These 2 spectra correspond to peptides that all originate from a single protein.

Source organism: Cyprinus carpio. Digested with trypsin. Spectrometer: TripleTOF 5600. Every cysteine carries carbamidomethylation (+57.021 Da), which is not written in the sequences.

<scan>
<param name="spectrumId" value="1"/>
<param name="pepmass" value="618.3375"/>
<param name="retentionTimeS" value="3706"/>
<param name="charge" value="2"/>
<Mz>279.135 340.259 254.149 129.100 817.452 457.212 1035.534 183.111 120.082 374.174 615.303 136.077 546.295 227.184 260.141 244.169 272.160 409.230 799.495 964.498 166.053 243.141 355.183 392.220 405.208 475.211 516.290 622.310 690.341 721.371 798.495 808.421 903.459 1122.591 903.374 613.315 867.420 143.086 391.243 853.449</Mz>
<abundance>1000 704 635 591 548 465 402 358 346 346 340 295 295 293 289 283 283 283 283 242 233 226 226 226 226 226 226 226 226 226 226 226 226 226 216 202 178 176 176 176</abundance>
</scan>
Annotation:
244.169  y2
817.452  y7
409.230  y7++
964.498  y8
1035.534  y9
1122.591  y10
272.160  b3
516.290  b5
183.111  b2-H2O
254.149  b3-H2O
374.174  internal FPE
120.082  F immonium
Peptide call: ISAFPEFTVPK - firm, 99%

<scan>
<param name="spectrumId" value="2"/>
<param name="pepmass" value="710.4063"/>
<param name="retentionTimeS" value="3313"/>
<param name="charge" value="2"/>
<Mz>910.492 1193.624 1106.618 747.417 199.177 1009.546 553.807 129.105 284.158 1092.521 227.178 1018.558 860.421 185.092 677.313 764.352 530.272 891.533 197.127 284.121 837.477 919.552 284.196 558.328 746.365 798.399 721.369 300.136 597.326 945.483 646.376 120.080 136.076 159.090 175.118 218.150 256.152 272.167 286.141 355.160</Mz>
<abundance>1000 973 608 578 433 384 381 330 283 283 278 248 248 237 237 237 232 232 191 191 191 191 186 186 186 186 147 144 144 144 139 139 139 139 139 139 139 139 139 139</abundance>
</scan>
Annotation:
218.150  y2
646.376  y6
747.417  y7
910.492  y8
1009.546  y9
1106.618  y10
553.807  y10++
1193.624  y11
597.326  y11++
227.178  b2
199.177  a2
185.092  internal SP
197.127  internal PV
284.158  internal SPV
284.196  internal VLA
677.313  internal PVYTTD
136.076  Y immonium
Peptide call: IISPVYTTDVLAK - firm, 99%

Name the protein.
Apolipoprotein B-100-like (LOC109112646, A0A9R0BGJ3).